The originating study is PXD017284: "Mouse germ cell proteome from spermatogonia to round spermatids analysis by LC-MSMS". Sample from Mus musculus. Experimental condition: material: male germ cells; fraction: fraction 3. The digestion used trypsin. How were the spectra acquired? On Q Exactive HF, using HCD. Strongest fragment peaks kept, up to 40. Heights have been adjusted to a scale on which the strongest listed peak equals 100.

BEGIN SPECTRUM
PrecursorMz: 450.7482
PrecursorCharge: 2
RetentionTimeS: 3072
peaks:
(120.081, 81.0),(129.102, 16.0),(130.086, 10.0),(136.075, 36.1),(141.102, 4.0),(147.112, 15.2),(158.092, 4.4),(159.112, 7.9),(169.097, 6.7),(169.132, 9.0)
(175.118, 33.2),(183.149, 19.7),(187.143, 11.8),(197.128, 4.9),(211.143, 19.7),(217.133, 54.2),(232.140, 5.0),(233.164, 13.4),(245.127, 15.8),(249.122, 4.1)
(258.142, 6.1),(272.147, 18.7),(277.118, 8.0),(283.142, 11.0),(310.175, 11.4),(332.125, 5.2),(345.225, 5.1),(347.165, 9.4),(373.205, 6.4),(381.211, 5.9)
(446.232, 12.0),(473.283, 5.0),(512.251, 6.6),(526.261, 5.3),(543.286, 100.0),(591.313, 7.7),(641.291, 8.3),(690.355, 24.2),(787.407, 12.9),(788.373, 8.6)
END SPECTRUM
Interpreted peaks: [(175.118, "y1"), (347.165, "y3"), (446.232, "y4"), (543.286, "y5"), (272.147, "y5²⁺"), (690.355, "y6"), (787.407, "y7"), (211.143, "b2"), (158.092, "y1-NH3"), (526.261, "y5-NH3"), (183.149, "a2"), (169.132, "int PV-CO"), (197.128, "int PV"), (217.133, "int PF-CO"), (245.127, "int PF"), (120.081, "imm F")]
Proposed peptide: LPFPVGDR, probability 99%
Mods: none
Elemental formula: C42H65N11O11
Calculated monoisotopic mass: 899.4865 Da
Backbone bonds with an ion: 6 of 7
Protein: Predicted gene 4779 (Gm4779, A0A1B0GR91)
Taxon: Mus musculus
Measured neutral mass: 899.482 Da
Order taken from the database: G6-D7